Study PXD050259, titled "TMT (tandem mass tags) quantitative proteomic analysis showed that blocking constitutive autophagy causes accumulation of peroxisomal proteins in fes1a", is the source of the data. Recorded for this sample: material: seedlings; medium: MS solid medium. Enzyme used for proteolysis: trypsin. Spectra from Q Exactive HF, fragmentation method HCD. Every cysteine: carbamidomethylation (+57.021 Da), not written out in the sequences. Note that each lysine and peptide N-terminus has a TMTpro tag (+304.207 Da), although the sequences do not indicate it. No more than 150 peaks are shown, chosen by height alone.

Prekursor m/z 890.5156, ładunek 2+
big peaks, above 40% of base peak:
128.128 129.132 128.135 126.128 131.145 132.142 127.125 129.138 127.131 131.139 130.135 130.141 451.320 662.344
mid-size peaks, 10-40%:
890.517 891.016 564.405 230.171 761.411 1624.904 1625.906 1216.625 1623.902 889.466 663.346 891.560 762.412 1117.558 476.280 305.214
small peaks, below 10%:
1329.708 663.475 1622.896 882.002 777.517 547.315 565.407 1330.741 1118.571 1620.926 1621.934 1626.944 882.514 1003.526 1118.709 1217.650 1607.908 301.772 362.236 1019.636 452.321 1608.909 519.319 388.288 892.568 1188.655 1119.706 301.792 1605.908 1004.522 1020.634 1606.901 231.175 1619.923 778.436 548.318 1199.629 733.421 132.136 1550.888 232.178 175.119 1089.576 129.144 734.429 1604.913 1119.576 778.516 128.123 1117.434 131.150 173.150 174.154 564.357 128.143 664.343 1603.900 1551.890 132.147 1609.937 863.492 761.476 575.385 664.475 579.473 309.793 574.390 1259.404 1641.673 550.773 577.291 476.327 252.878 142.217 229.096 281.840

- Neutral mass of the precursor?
  In daltons, 1779.017, from (m/z − 1.00728) × 2.

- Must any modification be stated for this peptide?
  None.

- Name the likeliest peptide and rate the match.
  GNADVQNNVLK
Confidence: 99%
Alternatives: none found

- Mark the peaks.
  126.128 -> reporter ion | 127.125 -> reporter ion | 127.131 -> reporter ion | 128.123 -> reporter ion | 128.128 -> reporter ion | 128.135 -> reporter ion | 128.143 -> reporter ion | 129.132 -> reporter ion | 129.138 -> reporter ion | 129.144 -> reporter ion | 130.135 -> reporter ion | 130.141 -> reporter ion | 131.139 -> reporter ion | 131.145 -> reporter ion | 131.150 -> reporter ion | 132.136 -> reporter ion | 132.142 -> reporter ion | 132.147 -> reporter ion | 229.096 -> internal-NN | 305.214 -> tag ion | 362.236 -> b1 | 451.320 -> y1 | 452.321 -> y1 M+1 | 476.280 -> b2 | 519.319 -> a3 | 547.315 -> b3 | 548.318 -> b3 M+1 | 564.405 -> y2 | 565.407 -> y2 M+1 | 662.344 -> b4 | 663.346 -> b4 M+1 | 663.475 -> y3 | 664.343 -> b4 M+2 | 664.475 -> y3 M+1 | 733.421 -> a5 | 734.429 -> a5 M+1 | 761.411 -> b5 | 762.412 -> b5 M+1 | 777.517 -> y4 | 778.516 -> y4 M+1 | 882.002 -> precursor-17^2 | 890.517 -> precursor^2 | 891.016 -> precursor^2 M+1 | 1117.558 -> b8 | 1216.625 -> b9 | 1329.708 -> b10

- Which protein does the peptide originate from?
  Glycine dehydrogenase (decarboxylating) 1, mitochondrial (GLDP1, Q94B78), residues 959 to 969 (shared; other genes: 2).

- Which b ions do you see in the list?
  b1, b2, b3, b4, b5, b8, b9 and b10.

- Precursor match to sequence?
  Expected m/z 890.5141; deviation +1.7 ppm.

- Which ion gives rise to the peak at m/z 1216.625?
  The m/z 1216.625 peak is b9, meaning the first 9 residues (GNADVQNNV), charge 1+.